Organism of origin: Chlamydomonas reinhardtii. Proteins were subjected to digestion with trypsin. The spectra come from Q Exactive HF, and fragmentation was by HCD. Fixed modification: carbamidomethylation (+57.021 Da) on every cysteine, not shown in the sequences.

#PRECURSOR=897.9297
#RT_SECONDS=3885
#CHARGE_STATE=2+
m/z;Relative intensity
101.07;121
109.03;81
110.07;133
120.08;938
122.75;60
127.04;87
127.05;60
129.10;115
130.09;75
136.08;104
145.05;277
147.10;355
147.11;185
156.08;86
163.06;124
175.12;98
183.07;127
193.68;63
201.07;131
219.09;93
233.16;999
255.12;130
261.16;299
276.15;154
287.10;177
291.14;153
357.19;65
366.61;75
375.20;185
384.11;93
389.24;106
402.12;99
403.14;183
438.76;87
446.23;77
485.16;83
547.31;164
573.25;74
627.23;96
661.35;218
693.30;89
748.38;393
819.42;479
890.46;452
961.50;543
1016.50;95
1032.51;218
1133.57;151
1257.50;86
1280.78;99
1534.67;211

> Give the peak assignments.
147.11 = y1, 276.15 = y2, 389.24 = y3, 547.31 = y5, 661.35 = y6, 748.38 = y7, 819.42 = y8, 890.46 = y9, 961.50 = y10, 1032.51 = y11, 1133.57 = y12, 1534.67 = y17, 261.16 = b2, 375.20 = b4, 129.10 = y1-18, 130.09 = y1-17, 357.19 = b4-18, 233.16 = a2, 287.10 = internal-GGGD, 120.08 = imm. F

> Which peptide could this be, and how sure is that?
FLGGGDDTAAAASNGTLEK
Confidence: confident
Close rivals: none found

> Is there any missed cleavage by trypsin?
None present.

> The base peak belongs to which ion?
m/z 233.16, ion a2, the first 2 residues (FL), charge 1+, minus CO.